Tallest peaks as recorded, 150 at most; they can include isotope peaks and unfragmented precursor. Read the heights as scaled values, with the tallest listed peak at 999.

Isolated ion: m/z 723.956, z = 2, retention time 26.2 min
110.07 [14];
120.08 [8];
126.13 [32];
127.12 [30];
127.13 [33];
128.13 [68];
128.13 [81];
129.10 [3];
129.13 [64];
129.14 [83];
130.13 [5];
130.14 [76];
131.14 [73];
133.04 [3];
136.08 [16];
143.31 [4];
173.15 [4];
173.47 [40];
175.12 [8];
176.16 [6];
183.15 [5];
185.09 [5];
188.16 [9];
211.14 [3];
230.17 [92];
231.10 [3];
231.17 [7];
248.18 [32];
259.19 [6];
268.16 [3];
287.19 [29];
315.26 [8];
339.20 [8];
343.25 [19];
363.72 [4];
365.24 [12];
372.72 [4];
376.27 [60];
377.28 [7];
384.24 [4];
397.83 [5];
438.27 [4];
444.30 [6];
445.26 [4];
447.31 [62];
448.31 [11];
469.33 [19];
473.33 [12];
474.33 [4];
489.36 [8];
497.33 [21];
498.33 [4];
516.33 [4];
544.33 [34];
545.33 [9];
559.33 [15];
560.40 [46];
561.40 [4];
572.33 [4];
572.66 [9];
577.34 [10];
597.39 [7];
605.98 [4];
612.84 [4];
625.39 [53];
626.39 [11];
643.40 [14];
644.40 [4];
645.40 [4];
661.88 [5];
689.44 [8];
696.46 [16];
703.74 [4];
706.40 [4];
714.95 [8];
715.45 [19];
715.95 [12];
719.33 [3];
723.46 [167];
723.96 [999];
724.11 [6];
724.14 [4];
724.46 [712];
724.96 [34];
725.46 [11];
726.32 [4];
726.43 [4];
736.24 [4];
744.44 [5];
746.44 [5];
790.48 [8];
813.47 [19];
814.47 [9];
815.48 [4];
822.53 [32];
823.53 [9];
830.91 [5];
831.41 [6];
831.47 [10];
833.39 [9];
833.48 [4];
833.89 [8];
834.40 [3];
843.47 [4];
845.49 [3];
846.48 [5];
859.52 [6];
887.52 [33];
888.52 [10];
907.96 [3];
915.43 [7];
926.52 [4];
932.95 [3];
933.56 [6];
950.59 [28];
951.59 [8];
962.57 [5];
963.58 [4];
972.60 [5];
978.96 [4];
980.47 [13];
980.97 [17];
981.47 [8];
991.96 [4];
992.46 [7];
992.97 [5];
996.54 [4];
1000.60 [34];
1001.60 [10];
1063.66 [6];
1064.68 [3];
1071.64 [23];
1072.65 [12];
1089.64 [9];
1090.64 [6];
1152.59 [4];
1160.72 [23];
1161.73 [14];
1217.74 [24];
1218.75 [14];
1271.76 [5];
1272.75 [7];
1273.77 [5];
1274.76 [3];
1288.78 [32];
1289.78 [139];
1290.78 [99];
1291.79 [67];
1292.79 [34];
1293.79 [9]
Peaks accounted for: y1 +K(tmt) (376.27), y2 +A (447.31), y3 +L (560.40), y5 +VY (822.53), y6 +Q (950.59), y7 +I (1063.66), y8 +P (1160.72), b1 +(tmt)-G (287.19), b2 +P (384.24), b3 +I (497.33), b4 +Q (625.39), b6 +VY (887.52), b7 +L (1000.60), b8 +A (1071.64), y6-NH3 (933.56), a1 (259.19), a3 (469.33), a4 (597.39), a6 (859.52), a7 (972.60), precursor-H2O 2+ (714.95), precursor-NH3 2+ (715.45), precursor 2+ (723.96), int. PIQ (339.20), int. PIQV (438.27), imm(Y) (136.08), intact tag (230.17), reporter (126.13), reporter (127.12), reporter (127.13), reporter (128.13), reporter (128.13), reporter (129.13), reporter (129.14), reporter (130.13), reporter (130.14), reporter (131.14), intact tag 13C (231.17), y1 13C (377.28), y2 13C (448.31), b3 13C (498.33), y3 13C (561.40), b4 13C (626.39), precursor-NH3 2+ 13C (715.95), precursor 2+ 13C (724.46), precursor 2+ 13C2 (724.96), precursor 2+ 13C3 (725.46), y5 13C (823.53), b6 13C (888.52), y6 13C (951.59), b7 13C (1001.60), b8 13C (1072.65), y8 13C (1161.73)
Likeliest peptide: (tmt)-GPIQVYLAK(tmt)
Probability: 0.99
Share of listed intensity explained: 71%
Measured neutral mass: 1445.897 Da

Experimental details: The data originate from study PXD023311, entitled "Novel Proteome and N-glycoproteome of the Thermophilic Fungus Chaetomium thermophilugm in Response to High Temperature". The sample analysed here came from Thermochaetoides thermophila. The sample: strain: CGMCC 3.17990; material: mycelium; medium: CCM medium; time: 3 days growth; temperature: 30, 50 and 55 °C mixed in one TMT set; fraction: 10. Digestion: trypsin. Spectra from Q Exactive Plus, fragmentation method HCD.